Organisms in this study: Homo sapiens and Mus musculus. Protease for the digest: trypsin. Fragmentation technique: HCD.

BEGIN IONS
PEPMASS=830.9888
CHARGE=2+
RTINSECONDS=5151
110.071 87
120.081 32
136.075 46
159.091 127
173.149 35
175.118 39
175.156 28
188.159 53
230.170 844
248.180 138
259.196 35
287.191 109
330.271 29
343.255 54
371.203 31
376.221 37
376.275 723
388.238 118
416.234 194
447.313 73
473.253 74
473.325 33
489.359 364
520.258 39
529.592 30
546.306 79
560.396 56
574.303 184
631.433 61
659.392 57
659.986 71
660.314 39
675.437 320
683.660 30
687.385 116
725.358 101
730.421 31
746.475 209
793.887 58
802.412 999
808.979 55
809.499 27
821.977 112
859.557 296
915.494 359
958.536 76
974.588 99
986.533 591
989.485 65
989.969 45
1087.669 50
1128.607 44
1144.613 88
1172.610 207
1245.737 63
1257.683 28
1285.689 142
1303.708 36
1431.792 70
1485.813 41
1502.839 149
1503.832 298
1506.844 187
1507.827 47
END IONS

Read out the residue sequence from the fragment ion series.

The precursor is at m/z 830.9888, its charge is 2+, and its neutral mass is 1659.963 Da.

From the C-terminus, the y series, with water plus one proton (19.018) as its origin:
y1 376.275: +357.257 = K(+229.16)
y2 489.359: +113.084 = L/I
y3 675.437: +186.078 = W
y4 746.475: +71.038 = A
y5 859.557: +113.082 = L/I
y6 974.588: +115.031 = D
y7 1087.669: +113.081 = L/I
y9 1245.737: +158.068 = a gap that fits A + S, or G + T (order open)
Remaining mass between the last y ion and MH+: 415.23 = a gap that fits W, or A + D, or E + G, after taking off the terminal +229.16 (order open)

b series | from N-terminus | start H+ (1.007):
b1 287.191: +286.184 = G with the terminal +229.16
b2 416.234: +129.043 = E
b3 473.253: +57.019 = G
b4 574.303: +101.050 = T
b5 687.385: +113.082 = L/I
b6 802.412: +115.027 = D
b7 915.494: +113.082 = L/I
b8 986.533: +71.039 = A
b9 1172.610: +186.077 = W
b10 1285.689: +113.079 = L/I
End of the b ladder to MH+ - H2O: 357.27 = K(+229.16)

Spectrum assigned to (tmt)-GEGTLDLAWLK(tmt) (calc. 1659.960 Da). The steps do not tell L from I, so the letters chosen there are not shown by the ladders.

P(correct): 0.99
Marked peaks: {"376.28": "y1", "489.36": "y2", "675.44": "y3", "746.48": "y4", "859.56": "y5", "974.59": "y6", "1087.67": "y7", "1245.74": "y9", "287.19": "b1", "416.23": "b2", "473.25": "b3", "574.30": "b4", "687.39": "b5", "802.41": "b6", "915.49": "b7", "986.53": "b8", "1172.61": "b9", "1285.69": "b10", "259.20": "a1", "388.24": "a2", "546.31": "a4", "659.39": "a5", "958.54": "a8", "1144.61": "a9", "821.98": "prec-H2O^2+", "159.09": "W immonium", "230.17": "cleaved tag"}